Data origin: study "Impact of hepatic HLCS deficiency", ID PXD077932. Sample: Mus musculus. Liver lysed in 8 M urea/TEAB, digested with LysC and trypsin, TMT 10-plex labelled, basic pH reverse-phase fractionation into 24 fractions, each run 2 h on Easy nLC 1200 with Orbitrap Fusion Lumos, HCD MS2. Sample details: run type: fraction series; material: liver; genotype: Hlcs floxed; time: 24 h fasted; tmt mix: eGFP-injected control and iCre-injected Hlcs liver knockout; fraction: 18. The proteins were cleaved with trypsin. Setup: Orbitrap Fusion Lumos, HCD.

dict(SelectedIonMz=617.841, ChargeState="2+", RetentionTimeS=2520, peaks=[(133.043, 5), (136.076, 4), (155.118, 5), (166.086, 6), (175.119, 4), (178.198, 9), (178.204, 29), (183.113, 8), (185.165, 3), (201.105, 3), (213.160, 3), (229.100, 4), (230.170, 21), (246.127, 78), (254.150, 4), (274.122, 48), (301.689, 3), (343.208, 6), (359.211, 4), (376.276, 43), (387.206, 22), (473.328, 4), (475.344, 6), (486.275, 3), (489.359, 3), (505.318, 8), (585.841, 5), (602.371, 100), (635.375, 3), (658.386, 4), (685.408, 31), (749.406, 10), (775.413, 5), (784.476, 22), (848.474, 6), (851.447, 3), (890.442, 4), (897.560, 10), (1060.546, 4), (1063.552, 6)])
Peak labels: 133.04: a1 | 185.17: internal-IV-CO | 213.16: internal-IV | 230.17: intact tag | 246.13: a2 | 274.12: b2 | 359.21: a3 | 376.28: y1 | 387.21: b3 | 486.28: b4 | 505.32: y2 | 585.84: p-CH4SO²⁺ | 602.37: y3 | 685.41: y4-CH4SO | 749.41: y4 | 784.48: y5-CH4SO | 848.47: y5 | 897.56: y6-CH4SO
Likeliest peptide: C[Carbamidomethyl]IIVM[Oxidation]PEK[TMT6plex] (prob. 0.99)
Calculated monoisotopic mass: 1233.6664 Da
Intensity explained: 77%
Backbone bonds with an ion: 6 of 7
Species: Mus musculus
Precursor neutral mass: 1233.667 Da